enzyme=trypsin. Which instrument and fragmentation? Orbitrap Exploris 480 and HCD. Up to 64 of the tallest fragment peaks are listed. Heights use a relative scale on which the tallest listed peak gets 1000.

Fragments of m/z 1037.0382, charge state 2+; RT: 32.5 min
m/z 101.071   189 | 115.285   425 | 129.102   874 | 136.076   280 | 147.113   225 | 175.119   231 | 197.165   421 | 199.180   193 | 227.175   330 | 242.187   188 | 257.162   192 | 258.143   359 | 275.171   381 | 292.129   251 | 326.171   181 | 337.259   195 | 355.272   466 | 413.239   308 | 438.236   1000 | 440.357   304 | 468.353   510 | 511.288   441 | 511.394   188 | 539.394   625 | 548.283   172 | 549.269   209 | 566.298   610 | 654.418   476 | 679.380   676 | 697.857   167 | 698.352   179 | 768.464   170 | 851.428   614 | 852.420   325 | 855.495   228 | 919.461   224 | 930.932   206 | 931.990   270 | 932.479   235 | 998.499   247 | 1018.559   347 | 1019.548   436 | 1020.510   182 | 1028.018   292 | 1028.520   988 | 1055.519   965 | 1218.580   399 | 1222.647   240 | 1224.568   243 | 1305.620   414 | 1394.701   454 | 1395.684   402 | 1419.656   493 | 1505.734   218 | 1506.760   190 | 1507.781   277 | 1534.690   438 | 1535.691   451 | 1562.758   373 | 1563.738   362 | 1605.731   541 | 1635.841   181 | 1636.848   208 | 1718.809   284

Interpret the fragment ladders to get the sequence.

Precursor m/z = 1037.0382, charge = 2+, neutral mass = 2072.062 Da.

y series, C-terminal end first, starting from the mass of water plus a proton (19.018):
y1 147.113: +128.095 = K
y2 275.171: +128.058 = Q
y3 438.236: +163.065 = Y
y4 566.298: +128.062 = Q
y5 679.380: +113.082 = L/I
y7 851.428: +172.048 = maybe D + G; order not shown
y8 998.499: +147.071 = F
y9 1055.519: +57.020 = G
y10 1218.580: +163.061 = Y
y11 1305.620: +87.040 = S
y12 1419.656: +114.036 = N
y13 1534.690: +115.034 = D
y14 1605.731: +71.041 = A
y15 1718.809: +113.078 = L/I
From the last y ion to the whole peptide (MH+): 354.26 = residues not identified by this step

b series, N-terminal residue first, counted from a proton (1.007):
b2 242.187: +241.180 = maybe K + L/I; order not shown
b3 355.272: +113.085 = L/I
b4 468.353: +113.081 = L/I
b5 539.394: +71.041 = A
b6 654.418: +115.024 = D
b7 768.464: +114.046 = N
b8 855.495: +87.031 = S
b9 1018.559: +163.064 = Y
b11 1222.647: +204.088 = maybe F + G; order not shown
b13 1394.701: +172.054 = maybe D + G; order not shown
b14 1507.781: +113.080 = L/I
b15 1635.841: +128.060 = Q
MH+ minus water minus the last b ion: 419.22 = residues not identified by this step

These steps get as far as [gap 241.180]LLADNSYGF[gap 172.054]LQYQK, leaving the gaps open. Mass does not tell L from I, so L stands for either.

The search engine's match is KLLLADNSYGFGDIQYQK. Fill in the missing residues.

- KL: calculated 241.179, observed 241.180
- GD: calculated 172.048, observed 172.054
Peptide mass: 2072.058 Da (calculated).

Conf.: firm, 99%
Fragment annotation: y1+ at 147.113, y2+ at 275.171, y3+ at 438.236, y4+ at 566.298, y5+ at 679.380, y7+ at 851.428, y8+ at 998.499, y9+ at 1055.519, y10+ at 1218.580, y11+ at 1305.620, y12+ at 1419.656, y13+ at 1534.690, y14+ at 1605.731, y15+ at 1718.809, b2+ at 242.187, b3+ at 355.272, b4+ at 468.353, b5+ at 539.394, b6+ at 654.418, b7+ at 768.464, b8+ at 855.495, b9+ at 1018.559, b11+ at 1222.647, b13+ at 1394.701, b13++ at 697.857, b14+ at 1507.781, b15+ at 1635.841, y1-H2O+ at 129.102, y2-H2O+ at 257.162, y2-NH3+ at 258.143, y4-H2O+ at 548.283, y4-NH3+ at 549.269, b3-H2O+ at 337.259, a4+ at 440.357, a5+ at 511.394, precursor-NH3++ at 1028.520, internal LL-CO at 199.180, internal LL at 227.175, internal QY at 292.129, internal LLAD at 413.239, immonium Q at 101.071, immonium Y at 136.076, y13+ iso1 at 1535.691, b15+ iso1 at 1636.848